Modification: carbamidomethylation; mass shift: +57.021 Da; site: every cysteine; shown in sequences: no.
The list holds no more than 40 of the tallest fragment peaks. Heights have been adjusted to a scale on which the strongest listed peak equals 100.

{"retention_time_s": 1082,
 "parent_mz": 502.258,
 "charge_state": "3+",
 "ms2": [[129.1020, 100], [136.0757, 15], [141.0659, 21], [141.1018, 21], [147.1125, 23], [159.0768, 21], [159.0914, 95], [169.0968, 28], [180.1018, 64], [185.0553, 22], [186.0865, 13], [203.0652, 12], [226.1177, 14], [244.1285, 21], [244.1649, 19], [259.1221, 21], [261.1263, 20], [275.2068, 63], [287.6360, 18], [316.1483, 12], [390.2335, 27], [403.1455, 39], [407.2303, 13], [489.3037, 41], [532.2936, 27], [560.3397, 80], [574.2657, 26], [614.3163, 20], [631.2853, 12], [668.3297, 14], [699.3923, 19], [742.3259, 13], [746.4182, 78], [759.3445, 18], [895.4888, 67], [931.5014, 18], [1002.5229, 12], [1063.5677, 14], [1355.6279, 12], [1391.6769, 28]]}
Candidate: IM[+15.9949]QNAGQWAVDKK, confident
Modified residues: oxidation on M2; Matched intensity: 55%; Bonds covered: 10 of 12; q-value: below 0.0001; Source protein: Presequence protease, mitochondrial (SMACR_03968, A0A8S9A362); Taxon: Sordaria macrospora; Residues whose order the peaks leave open: Q3-A5
Matched peaks:
  147.11 y1
  275.21 y2
  390.23 y3
  489.30 y4
  560.34 y5
  746.42 y6
  931.50 y8
  1391.68 y12
  261.13 b2
  574.27 b5
  631.29 b6
  759.34 b7
  129.10 y1-H2O
  186.09 NA internal
  244.13 DK internal
  159.09 immonium W

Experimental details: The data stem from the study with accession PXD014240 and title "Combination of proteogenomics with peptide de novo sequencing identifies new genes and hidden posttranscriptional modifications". The biological material was derived from Sordaria macrospora. Proteolysis was carried out with trypsin.